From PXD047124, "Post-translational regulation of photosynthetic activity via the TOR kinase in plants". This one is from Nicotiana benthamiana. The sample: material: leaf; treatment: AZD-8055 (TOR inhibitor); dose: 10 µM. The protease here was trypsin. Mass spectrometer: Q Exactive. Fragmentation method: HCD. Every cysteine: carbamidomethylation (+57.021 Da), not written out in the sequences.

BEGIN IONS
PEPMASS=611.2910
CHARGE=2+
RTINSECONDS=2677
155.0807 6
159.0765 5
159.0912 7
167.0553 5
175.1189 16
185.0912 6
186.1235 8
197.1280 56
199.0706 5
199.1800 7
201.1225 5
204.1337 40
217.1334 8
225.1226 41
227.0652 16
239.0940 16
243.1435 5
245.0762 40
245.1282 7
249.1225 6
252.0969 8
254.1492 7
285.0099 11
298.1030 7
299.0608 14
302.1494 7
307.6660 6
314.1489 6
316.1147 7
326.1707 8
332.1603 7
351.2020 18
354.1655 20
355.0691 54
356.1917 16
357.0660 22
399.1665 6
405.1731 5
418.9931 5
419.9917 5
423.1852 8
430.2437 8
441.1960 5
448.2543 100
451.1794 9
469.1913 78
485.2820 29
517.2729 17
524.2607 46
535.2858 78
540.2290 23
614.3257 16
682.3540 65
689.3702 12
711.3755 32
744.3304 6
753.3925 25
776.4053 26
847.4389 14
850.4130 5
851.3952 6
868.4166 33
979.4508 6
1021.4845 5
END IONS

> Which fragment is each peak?
internal SP at 185.0912 | y2-H2O at 186.1235 | a2 at 197.1280 | y2 at 204.1337 | internal PF-CO at 217.1334 | b2 at 225.1226 | internal ED-H2O at 227.0652 | internal ED at 245.0762 | internal PF at 245.1282 | internal EDA-H2O at 298.1030 | internal PFG at 302.1494 | internal FSP-H2O at 314.1489 | internal EDA at 316.1147 | a3 at 326.1707 | internal FSP at 332.1603 | y3 at 351.2020 | b3 at 354.1655 | y4-H2O at 430.2437 | a4 at 441.1960 | y4 at 448.2543 | b4-H2O at 451.1794 | b4 at 469.1913 | y5-H2O at 517.2729 | y5 at 535.2858 | b5 at 540.2290 | y6 at 682.3540 | y7 at 753.3925 | y8-H2O at 850.4130 | y8-NH3 at 851.3952 | y8 at 868.4166 | y9-H2O at 979.4508

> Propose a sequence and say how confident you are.
(pyro)-QLEDAFSPFGK 0.99